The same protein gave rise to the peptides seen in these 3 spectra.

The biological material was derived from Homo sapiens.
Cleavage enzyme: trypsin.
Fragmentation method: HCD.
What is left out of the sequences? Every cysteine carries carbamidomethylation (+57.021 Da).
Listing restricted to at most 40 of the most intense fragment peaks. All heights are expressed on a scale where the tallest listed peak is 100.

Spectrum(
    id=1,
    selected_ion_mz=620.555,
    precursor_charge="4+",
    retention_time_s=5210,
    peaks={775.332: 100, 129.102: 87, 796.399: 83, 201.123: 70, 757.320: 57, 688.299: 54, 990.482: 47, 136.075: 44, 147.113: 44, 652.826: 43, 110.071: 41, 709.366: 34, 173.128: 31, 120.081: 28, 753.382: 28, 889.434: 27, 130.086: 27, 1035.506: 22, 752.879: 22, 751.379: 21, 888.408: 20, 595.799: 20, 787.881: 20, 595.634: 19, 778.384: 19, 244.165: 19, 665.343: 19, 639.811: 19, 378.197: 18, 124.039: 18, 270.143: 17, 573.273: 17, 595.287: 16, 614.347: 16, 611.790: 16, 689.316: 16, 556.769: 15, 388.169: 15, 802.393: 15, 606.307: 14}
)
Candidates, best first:
1. RQNSSDSISSLNSITSHSSIGSSK, probability 99%
Ion assignments:
m/z 110.071: imm. H
m/z 129.102: y1-H2O+
m/z 130.086: y1-NH3+
m/z 147.113: y1+
m/z 173.128: int SI-CO
m/z 201.123: int SI
m/z 378.197: y4+
m/z 388.169: b7++
m/z 573.273: b5+
m/z 595.799: y12++
m/z 652.826: y13++
m/z 665.343: y7+
m/z 688.299: b6+
m/z 709.366: y14++
m/z 752.879: y15++
m/z 753.382: y15++ M+1
m/z 757.320: b7-H2O+
m/z 775.332: b7+
m/z 787.881: y16-NH3++
m/z 796.399: y16++
m/z 888.408: b8+
m/z 889.434: y9+
m/z 990.482: y10+

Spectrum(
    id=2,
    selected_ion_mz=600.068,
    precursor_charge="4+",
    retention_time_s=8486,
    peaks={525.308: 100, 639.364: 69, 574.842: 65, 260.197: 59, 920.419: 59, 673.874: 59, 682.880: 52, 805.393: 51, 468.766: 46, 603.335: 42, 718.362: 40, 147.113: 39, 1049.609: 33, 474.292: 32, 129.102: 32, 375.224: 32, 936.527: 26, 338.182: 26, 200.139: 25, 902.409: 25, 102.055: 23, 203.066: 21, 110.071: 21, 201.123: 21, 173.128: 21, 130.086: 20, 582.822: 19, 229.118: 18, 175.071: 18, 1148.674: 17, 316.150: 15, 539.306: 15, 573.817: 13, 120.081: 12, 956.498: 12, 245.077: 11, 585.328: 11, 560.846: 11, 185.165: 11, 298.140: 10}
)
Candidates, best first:
1. LSHISRLELVESLDSDEVDLK, probability 99%
Ion assignments:
m/z 102.055: imm. E
m/z 110.071: imm. H
m/z 129.102: y1-H2O+
m/z 130.086: y1-NH3+
m/z 147.113: y1+
m/z 173.128: a2+
m/z 175.071: int DS-CO
m/z 201.123: b2+
m/z 203.066: int DS
m/z 229.118: int VE
m/z 245.077: int DE
m/z 260.197: y2+
m/z 298.140: int VES-H2O
m/z 316.150: int VES
m/z 338.182: b3+
m/z 375.224: y3+
m/z 468.766: b8++
m/z 474.292: y4+
m/z 525.308: b9++
m/z 574.842: b10++
m/z 585.328: y5-H2O+
m/z 603.335: y5+
m/z 639.364: b11++
m/z 673.874: b12-H2O++
m/z 682.880: b12++
m/z 718.362: y6+
m/z 805.393: y7+
m/z 902.409: y8-H2O+
m/z 920.419: y8+
m/z 936.527: b8+
m/z 1049.609: b9+
m/z 1148.674: b10+

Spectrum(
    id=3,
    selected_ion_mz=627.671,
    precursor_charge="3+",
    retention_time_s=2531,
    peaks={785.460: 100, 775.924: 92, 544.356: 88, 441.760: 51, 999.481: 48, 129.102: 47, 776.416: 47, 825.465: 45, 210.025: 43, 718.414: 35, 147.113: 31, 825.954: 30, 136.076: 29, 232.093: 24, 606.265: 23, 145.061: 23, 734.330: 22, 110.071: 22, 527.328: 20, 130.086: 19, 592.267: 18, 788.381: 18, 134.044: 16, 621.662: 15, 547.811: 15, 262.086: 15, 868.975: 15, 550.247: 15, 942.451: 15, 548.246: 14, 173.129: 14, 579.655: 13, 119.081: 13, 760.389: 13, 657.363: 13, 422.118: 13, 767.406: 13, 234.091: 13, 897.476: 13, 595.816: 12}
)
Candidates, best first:
1. SGSVDSRVPGGPPASNLRK, probability 99%
Ion assignments:
m/z 129.102: y1-H2O+
m/z 130.086: y1-NH3+
m/z 145.061: b2+
m/z 147.113: y1+
m/z 232.093: b3+
m/z 441.760: y8++
m/z 579.655: y17+++
m/z 621.662: p-H2O+++
m/z 718.414: y14++
m/z 767.406: y15-NH3++
m/z 775.924: y15++
m/z 785.460: y7+
m/z 788.381: b8+
m/z 825.465: y16++
m/z 868.975: y17++
m/z 897.476: y18++
m/z 942.451: b10+
m/z 999.481: b11+

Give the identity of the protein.
Neuron navigator 1 (NAV1, Q8NEY1).